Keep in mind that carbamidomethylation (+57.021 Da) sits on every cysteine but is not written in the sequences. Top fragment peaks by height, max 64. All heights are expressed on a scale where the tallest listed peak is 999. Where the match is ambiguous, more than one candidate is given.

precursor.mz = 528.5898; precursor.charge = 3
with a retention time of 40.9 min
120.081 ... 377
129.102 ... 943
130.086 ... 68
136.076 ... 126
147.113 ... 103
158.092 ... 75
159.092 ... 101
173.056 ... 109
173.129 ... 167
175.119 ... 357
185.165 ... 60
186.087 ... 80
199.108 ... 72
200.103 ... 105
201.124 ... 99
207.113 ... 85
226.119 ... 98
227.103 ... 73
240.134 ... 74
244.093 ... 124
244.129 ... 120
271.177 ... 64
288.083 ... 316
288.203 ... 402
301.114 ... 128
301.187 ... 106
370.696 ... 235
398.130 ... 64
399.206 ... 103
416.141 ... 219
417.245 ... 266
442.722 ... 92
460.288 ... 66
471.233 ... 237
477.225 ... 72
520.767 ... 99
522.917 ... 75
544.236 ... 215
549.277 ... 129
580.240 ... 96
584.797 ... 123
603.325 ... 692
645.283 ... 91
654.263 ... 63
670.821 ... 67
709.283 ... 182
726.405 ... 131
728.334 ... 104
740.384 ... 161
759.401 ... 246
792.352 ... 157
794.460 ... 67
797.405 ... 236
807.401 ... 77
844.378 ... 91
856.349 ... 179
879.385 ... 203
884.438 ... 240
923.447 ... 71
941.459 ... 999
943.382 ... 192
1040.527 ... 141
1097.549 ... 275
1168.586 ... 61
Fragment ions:
* 175.119 = y1
* 288.203 = y2
* 417.245 = y3
* 603.325 = y4
* 740.384 = y5
* 370.696 = y5(2+)
* 797.405 = y6
* 399.206 = y6(2+)
* 884.438 = y7
* 442.722 = y7(2+)
* 941.459 = y8
* 471.233 = y8(2+)
* 1040.527 = y9
* 520.767 = y9(2+)
* 1097.549 = y10
* 549.277 = y10(2+)
* 1168.586 = y11
* 584.797 = y11(2+)
* 670.821 = y13(2+)
* 728.334 = y14(2+)
* 244.129 = b2
* 544.236 = b6
* 844.378 = b10
* 158.092 = y1-NH3
* 271.177 = y2-NH3
* 923.447 = y8-H2O
* 226.119 = b2-H2O
* 227.103 = b2-NH3
* 522.917 = p-NH3(3+)
* 173.056 = int. DG
* 244.093 = int. GDA
* 288.083 = int. DGD
* 301.114 = int. GDAG
* 159.092 = imm(W)
First choice: KDGDAGVGSGHWELR
Match probability: 99%
Alternatives: none close
Modified residues: none; Error: -0.8 ppm; Intensity explained: 59%; From protein: Diacylglycerol O-acyltransferase 1 (DGAT1, O75907); Protein positions: 53-67; Taxon: Homo sapiens; Precursor neutral mass: 1582.748 Da

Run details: The sample was sourced from Homo sapiens. Sample conditions: clinical group: histologically normal; time: fetal; material: gut; extract: basic reversed-phase peptide fractionation; method: basic reversed-phase fractionation, LTQ Orbitrap Elite; fraction: 13. Peptides were fragmented with HCD.